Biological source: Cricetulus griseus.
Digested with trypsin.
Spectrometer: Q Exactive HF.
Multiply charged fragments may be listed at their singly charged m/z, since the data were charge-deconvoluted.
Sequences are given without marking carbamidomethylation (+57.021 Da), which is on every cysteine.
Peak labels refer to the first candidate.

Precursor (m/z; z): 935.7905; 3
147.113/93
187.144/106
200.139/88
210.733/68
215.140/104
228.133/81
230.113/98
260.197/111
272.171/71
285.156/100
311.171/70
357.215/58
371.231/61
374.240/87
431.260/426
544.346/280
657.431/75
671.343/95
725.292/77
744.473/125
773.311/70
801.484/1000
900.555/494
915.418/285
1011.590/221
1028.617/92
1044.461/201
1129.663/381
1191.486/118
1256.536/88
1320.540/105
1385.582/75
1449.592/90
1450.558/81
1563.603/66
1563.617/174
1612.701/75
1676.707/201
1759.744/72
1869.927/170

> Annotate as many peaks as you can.
| m/z | ion |
|---|---|
| 147.113 | y1 +K |
| 260.197 | y2 +L |
| 374.240 | y3 +N |
| 431.260 | y4 +G |
| 544.346 | y5 +L |
| 657.431 | y6 +I |
| 744.473 | y7 +S |
| 801.484 | y8 +G |
| 900.555 | y9 +V |
| 1028.617 | y10 +Q |
| 1129.663 | y11 +T |
| 215.140 | b2 +IT |
| 671.343 | b6 |
| 915.418 | b8 +ED |
| 1044.461 | b9 +E |
| 1191.486 | b10 +M[Oxidation] |
| 1320.540 | b11 +E |
| 1449.592 | b12 +E |
| 725.292 | b12++ |
| 1563.617 | b13 +N |
| 1676.707 | b14 +L |
| 357.215 | y3-NH3 |
| 1011.590 | y10-NH3 |
| 311.171 | b3-H2O |
| 1256.536 | b11-CH4SO |
| 1385.582 | b12-CH4SO |
| 773.311 | b13-H2O++ |
| 1612.701 | b14-CH4SO |
| 1759.744 | b15-H2O |
| 187.144 | a2 |
| 200.139 | internal-NL-CO |
| 228.133 | internal-NL |
| 230.113 | internal-TQ |
| 285.156 | internal-QVG |
| 371.231 | internal-GSIL |

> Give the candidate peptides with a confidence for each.
ITNDAREDEM[Oxidation]EENLTQVGSILGNLK
Certainty: almost certain
Close rivals: none close

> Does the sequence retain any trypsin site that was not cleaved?
1 missed, following R6.

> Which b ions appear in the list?
b2, b6, b8, b9, b10, b11, b12, b13 and b14.